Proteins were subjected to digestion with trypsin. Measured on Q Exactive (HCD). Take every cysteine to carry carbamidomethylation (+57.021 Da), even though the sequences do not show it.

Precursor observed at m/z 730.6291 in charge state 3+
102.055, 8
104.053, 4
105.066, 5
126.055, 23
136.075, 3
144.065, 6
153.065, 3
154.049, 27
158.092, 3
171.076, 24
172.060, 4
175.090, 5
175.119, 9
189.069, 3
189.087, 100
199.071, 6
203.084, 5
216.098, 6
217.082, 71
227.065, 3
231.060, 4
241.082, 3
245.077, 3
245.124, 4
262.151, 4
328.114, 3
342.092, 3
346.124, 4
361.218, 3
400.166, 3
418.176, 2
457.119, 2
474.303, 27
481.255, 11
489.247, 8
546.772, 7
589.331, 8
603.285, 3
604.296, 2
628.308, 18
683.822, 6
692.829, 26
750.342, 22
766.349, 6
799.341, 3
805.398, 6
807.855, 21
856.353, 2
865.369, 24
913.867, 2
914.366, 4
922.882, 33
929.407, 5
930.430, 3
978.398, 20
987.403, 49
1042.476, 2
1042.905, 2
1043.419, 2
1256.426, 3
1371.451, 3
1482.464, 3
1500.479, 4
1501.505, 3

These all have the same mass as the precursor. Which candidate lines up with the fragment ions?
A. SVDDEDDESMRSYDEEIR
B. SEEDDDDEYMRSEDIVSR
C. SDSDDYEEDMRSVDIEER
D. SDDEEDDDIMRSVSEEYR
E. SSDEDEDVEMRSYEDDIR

Option B: SEEDDDDEYMRSEDIVSR. Matched b and y ion counts: 1 for A, 17 for B, 1 for C, 4 for D and 1 for E.

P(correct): 99%
Peaks accounted for: 175.119 y1+, 262.151 y2+, 361.218 y3+, 474.303 y4+, 589.331 y5+, 805.398 y7+, 481.255 y8++, 546.772 y9++, 628.308 y10++, 692.829 y11++, 750.342 y12++, 807.855 y13++, 865.369 y14++, 922.882 y15++, 987.403 y16++, 217.082 b2+, 346.124 b3+, 158.092 y1-NH3+, 245.124 y2-NH3+, 683.822 y11-H2O++, 799.341 y13-NH3++, 914.366 y15-NH3++, 978.398 y16-H2O++, 1043.419 y17-NH3++, 199.071 b2-H2O+, 328.114 b3-H2O+, 189.087 a2+, 227.065 internal-ED-H2O, 231.060 internal-DD, 245.077 internal-ED, 102.055 imm E, 104.053 imm M, 136.075 imm Y